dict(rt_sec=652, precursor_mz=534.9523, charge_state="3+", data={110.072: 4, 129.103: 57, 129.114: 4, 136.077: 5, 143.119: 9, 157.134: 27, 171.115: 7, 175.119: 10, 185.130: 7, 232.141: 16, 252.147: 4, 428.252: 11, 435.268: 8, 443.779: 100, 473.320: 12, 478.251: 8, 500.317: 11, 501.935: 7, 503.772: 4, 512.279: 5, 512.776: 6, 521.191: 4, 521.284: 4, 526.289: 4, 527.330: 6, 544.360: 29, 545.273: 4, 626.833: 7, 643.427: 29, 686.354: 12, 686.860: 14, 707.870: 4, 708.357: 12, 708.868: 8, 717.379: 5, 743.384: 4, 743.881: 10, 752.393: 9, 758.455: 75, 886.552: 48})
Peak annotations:
  129.114 Imm-R
  136.077 Imm-Y
  143.119 a2+
  171.115 b2+
  175.119 y1+
  232.141 y2+
  478.251 y12+++
  512.279 y9-H2O++
  512.776 y9-NH3++
  521.284 y9++
  545.273 y5+
  626.833 y11-NH3++
  686.354 b12++
  686.860 b12++ M+1
  707.870 y12-H2O++
  708.357 y12-NH3++
  743.384 y13-H2O++
  743.881 y13-NH3++
  752.393 y13++
Top candidate: VAYVEPSRRPTDGR - 90%
Calculated monoisotopic mass: 1601.8274 Da | Backbone bonds with an ion: 6 of 13 | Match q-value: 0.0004
Another precursor seems to contribute: AIKDVAGIKR (2+, m/z 535.84): b2+ 185.130, b4+ 428.252, y4+ 473.320, y5+ 544.360, y6+ 643.427, y7+ 758.455, y8+ 886.552

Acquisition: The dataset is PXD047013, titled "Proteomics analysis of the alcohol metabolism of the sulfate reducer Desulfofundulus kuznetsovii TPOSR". Material from Desulfofundulus sp. TPOSR was analysed. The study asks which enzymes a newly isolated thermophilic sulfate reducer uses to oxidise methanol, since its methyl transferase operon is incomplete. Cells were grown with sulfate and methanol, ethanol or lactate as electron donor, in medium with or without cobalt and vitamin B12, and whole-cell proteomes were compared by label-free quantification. Sample details: strain: TPOSR (DSM 110707); genome: GCF_011393055.1; material: cells; treatment: lactate (20 mM) as electron donor; time: mid-exponential phase. Proteins were digested with trypsin. Instrument and fragmentation method: Orbitrap Exploris 480, HCD.